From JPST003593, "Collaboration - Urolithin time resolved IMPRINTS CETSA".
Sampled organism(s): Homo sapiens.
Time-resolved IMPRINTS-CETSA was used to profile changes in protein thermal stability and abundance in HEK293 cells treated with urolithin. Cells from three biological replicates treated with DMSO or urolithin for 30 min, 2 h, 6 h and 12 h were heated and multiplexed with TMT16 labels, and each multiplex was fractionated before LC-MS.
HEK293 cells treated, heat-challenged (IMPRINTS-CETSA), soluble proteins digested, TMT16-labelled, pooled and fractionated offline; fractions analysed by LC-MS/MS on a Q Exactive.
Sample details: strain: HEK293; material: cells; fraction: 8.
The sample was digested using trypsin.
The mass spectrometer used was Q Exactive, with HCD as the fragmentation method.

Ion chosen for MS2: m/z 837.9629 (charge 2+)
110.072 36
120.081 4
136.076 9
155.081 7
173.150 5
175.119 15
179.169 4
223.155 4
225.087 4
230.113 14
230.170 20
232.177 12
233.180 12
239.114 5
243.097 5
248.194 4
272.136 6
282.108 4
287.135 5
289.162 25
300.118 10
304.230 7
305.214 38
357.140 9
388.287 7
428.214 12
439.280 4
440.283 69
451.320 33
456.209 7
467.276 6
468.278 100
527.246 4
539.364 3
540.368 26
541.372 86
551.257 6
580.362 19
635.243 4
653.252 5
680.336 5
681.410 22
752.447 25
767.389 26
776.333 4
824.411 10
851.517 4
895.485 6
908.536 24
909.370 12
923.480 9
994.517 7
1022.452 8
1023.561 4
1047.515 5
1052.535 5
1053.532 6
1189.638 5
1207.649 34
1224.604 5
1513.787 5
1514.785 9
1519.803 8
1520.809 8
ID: (+304.21)-YPSDGVATEK(+304.21), near certain, 99%
PTMs: a TMTpro tag on the N-terminus and a TMTpro tag on K10; Bond coverage: 8 of 9; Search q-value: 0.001
Fragment assignments: 468.278 [b1] | 440.283 [a1] | 305.214 [whole tag] | 1207.649 [y9] | 451.320 [y1] | 767.389 [b4] | 752.447 [y4] | 908.536 [y6] | 681.410 [y3] | 580.362 [y2] | 300.118 [internal PSD] | 824.411 [b5] | 136.076 [imm(Y)] | 923.480 [b6] | 357.140 [internal PSDG] | 994.517 [b7] | 456.209 [internal PSDGV] | 895.485 [a6] | 1189.638 [y9-H2O] | 1224.604 [b9] | 1023.561 [y7] | 527.246 [internal PSDGVA] | 851.517 [y5] | 282.108 [internal PSD-H2O]